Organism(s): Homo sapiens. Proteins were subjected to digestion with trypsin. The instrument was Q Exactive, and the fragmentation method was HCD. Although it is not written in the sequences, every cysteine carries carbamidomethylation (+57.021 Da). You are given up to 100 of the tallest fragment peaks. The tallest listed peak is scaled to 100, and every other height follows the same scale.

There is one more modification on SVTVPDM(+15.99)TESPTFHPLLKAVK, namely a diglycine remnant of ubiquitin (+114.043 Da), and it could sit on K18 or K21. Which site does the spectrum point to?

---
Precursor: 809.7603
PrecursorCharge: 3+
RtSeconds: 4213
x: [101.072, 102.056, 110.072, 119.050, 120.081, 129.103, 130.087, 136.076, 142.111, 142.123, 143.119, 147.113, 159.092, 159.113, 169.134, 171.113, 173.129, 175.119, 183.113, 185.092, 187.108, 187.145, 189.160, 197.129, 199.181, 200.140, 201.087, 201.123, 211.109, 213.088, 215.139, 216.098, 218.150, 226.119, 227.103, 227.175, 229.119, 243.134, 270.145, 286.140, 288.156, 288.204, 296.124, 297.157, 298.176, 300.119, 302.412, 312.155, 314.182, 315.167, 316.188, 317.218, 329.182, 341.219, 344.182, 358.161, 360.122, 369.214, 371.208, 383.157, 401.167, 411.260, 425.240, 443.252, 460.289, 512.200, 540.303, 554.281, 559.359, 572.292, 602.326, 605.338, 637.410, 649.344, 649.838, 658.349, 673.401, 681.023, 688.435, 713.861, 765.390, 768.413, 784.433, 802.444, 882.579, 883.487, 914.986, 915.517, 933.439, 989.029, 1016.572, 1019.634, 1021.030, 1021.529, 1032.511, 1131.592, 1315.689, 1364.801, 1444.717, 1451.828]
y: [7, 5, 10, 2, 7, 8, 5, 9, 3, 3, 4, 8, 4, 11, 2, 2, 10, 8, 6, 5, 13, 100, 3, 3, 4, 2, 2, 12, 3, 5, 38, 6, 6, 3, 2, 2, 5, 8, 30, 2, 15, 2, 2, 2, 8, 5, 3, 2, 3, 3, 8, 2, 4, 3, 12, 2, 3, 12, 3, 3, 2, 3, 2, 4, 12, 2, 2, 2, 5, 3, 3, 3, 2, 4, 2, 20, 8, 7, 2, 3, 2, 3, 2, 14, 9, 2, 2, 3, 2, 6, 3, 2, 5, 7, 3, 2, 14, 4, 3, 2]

When tested against y1 at 147.113 and y3 at 317.218, the placement at K18 holds and the placement at K21 does not. Result: site K18, SVTVPDM(+15.99)TESPTFHPLLK(+114.04)AVK.

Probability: 0.95
Fragment assignments:
| m/z | ion |
|---|---|
| 102.056 | immonium E |
| 110.072 | immonium H |
| 120.081 | immonium F |
| 129.103 | y1-H2O |
| 130.087 | y1-NH3 |
| 147.113 | y1 |
| 159.113 | y3(2+) |
| 187.108 | b2 |
| 270.145 | b3-H2O |
| 286.140 | int SPT |
| 288.156 | b3 |
| 298.176 | int TVP |
| 312.155 | int VPD |
| 317.218 | y3 |
| 360.122 | int PDM(+15.99) |
| 369.214 | b4-H2O |
| 559.359 | y4 |
| 882.579 | y7 |
| 914.986 | y15(2+) |
| 989.029 | y17-CH4SO(2+) |
| 1019.634 | y8 |
| 1021.030 | y17(2+) |
| 1021.529 | y17(2+) M+1 |
| 1364.801 | y11 |
| 1451.828 | y12 |